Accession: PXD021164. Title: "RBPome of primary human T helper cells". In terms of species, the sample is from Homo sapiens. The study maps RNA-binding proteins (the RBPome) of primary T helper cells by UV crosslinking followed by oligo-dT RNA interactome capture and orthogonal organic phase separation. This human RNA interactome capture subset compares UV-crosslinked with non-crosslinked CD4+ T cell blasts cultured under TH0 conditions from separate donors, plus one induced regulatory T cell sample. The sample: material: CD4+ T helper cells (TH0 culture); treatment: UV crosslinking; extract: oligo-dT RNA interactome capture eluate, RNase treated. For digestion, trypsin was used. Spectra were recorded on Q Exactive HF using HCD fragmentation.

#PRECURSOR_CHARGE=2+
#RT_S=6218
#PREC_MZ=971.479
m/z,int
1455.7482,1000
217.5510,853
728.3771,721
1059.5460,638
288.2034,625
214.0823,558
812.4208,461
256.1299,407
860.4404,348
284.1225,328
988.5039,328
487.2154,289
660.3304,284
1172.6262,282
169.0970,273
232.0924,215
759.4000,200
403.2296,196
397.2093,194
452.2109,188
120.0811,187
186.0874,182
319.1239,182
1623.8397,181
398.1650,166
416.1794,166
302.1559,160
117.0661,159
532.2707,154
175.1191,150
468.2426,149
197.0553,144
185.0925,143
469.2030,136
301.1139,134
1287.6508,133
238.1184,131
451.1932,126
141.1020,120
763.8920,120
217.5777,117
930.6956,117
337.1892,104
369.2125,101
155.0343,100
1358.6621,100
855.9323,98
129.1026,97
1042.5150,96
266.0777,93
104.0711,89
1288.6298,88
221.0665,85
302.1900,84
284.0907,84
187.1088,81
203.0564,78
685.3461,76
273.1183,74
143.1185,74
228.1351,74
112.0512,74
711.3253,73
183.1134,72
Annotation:
* 175.1191 = y1 +R
* 288.2034 = y2 +L
* 403.2296 = y3 +D
* 532.2707 = y4 +E
* 660.3304 = y5 +Q
* 759.4000 = y6 +V
* 860.4404 = y7 +T
* 988.5039 = y8 +Q
* 1059.5460 = y9 +A
* 1172.6262 = y10 +I
* 1287.6508 = y11 +D
* 1455.7482 = y13 +PA
* 728.3771 = y13 2+
* 763.8920 = y14 2+ +A
* 1623.8397 = y15 +P
* 812.4208 = y15 2+
* 855.9323 = y16 2+ +S
* 232.0924 = b2 +(+57.02)-SS
* 319.1239 = b3 +S
* 416.1794 = b4 +P
* 487.2154 = b5 +A
* 1042.5150 = y9-NH3
* 214.0823 = b2-H2O
* 301.1139 = b3-H2O
* 398.1650 = b4-H2O
* 469.2030 = b5-H2O
* 117.0661 = a1
* 141.1020 = int. PA-CO
* 169.0970 = int. PA
* 185.0925 = int. SP
* 228.1351 = int. VQ
* 238.1184 = int. SPA-H2O
* 256.1299 = int. SPA
* 284.1225 = int. PAD
* 337.1892 = int. PAPA
* 397.2093 = int. PADI
* 452.2109 = int. PAPAD
* 468.2426 = int. PADIA
Match: (+57.02)-SSSPAPADIAQTVQEDLR
Confidence: 70%
Neutral mass: 1940.943 Da